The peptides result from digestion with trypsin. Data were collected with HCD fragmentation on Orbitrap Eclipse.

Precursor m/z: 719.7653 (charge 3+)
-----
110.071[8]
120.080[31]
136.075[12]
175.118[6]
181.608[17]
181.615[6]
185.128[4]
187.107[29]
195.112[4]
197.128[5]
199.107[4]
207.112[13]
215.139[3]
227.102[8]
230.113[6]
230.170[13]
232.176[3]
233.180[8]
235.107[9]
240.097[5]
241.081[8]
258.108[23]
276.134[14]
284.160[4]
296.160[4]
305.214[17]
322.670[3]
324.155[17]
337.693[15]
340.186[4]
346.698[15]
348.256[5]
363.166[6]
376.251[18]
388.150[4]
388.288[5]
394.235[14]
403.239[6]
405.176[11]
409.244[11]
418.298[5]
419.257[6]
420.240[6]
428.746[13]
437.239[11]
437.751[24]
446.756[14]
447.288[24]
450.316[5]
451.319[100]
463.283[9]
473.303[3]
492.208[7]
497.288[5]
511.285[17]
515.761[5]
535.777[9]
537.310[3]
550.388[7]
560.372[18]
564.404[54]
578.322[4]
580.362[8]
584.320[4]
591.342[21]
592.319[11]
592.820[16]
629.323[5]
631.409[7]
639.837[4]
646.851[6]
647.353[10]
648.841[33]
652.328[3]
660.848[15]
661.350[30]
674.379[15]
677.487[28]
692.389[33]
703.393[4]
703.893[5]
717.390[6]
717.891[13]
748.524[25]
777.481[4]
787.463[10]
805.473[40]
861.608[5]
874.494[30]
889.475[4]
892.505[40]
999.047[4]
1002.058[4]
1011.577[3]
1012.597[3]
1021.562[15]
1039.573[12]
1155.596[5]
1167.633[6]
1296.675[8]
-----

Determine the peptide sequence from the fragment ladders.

From precursor m/z 719.7653 and charge 3+, the neutral mass comes to 2156.274 Da.

y ladder, read from the C-terminal end, beginning with water plus a proton (19.018):
y1 451.319: +432.301 = K(+304.21)
y2 564.404: +113.085 = L/I
y3 677.487: +113.083 = L/I
y4 748.524: +71.037 = A
y5 861.608: +113.084 = L/I
What is left from the last y ion to MH+: 1295.67 = residues left unassigned

b ladder, read from the N-terminal end, beginning with a proton (1.007):
b1 376.251: +375.244 = A with the terminal +304.21
b2 463.283: +87.032 = S
b3 591.342: +128.059 = Q
b4 692.389: +101.047 = T
b5 805.473: +113.084 = L/I
b6 892.505: +87.032 = S
b7 1039.573: +147.068 = F
b8 1167.633: +128.060 = Q
b9 1296.675: +129.042 = E

The spectrum matches (tmtpro)-ASQTLSFQEIALLK(tmtpro), whose calculated mass is 2156.270 Da. The mass differences alone cannot distinguish L from I.

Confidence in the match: firm, 99%
Peak labels:
| m/z | ion |
|---|---|
| 451.319 | y1 |
| 564.404 | y2 |
| 892.505 | b6 |
| 805.473 | b5 |
| 692.389 | b4 |
| 120.080 | immonium F |
| 874.494 | b6-H2O |
| 677.487 | y3 |
| 748.524 | y4 |
| 258.108 | internal QE |
| 591.342 | b3 |
| 376.251 | b1 |
| 305.214 | intact tag |
| 1021.562 | b7-H2O |
| 674.379 | b4-H2O |
| 276.134 | internal FQ |
| 207.112 | internal SF-CO |
| 1039.573 | b7 |
| 405.176 | internal FQE |
| 787.463 | b5-H2O |
| 235.107 | internal SF |
| 463.283 | b2 |
| 1296.675 | b9 |
| 492.208 | internal SFQE |
| 1167.633 | b8 |
| 363.166 | internal SFQ |
| 230.113 | internal QT |
| 240.097 | internal QE-H2O |
| 861.608 | y5 |
| 197.128 | internal TL-H2O |
| 348.256 | a1 |
| 777.481 | a5 |
| 185.128 | internal IA |
| 215.139 | internal TL |
| 1011.577 | a7 |